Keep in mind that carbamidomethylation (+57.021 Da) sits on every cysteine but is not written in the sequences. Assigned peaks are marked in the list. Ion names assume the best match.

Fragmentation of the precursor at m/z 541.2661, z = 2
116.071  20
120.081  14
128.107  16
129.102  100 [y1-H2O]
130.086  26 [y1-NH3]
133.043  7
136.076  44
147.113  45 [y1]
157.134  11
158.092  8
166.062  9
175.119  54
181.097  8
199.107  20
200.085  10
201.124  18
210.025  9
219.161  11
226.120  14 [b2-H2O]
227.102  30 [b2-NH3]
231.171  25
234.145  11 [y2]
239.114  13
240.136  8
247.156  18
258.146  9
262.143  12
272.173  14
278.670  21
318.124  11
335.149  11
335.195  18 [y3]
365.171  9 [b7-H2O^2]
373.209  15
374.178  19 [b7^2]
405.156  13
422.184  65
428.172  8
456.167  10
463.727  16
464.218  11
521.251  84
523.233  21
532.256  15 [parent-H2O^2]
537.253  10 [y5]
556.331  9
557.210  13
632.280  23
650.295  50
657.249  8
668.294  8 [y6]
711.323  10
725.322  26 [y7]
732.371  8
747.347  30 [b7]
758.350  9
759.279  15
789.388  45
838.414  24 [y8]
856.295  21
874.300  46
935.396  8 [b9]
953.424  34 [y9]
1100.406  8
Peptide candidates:
  KDLGMSN[Deamidated]TSK (98%)
Modifications: deamidation on N7; Calculated monoisotopic mass: 1080.5121 Da; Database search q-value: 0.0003; Precursor neutral mass: 1080.518 Da; Order not fixed by the main ion series: S6-N7

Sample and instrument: Sample origin: Bombyx mori. Conditions of this sample: material: whole animal; time: pupa, day 3 post-pupation; stage: pupa. Digestion was done with trypsin. Which instrument and fragmentation? Orbitrap Exploris 480 and HCD.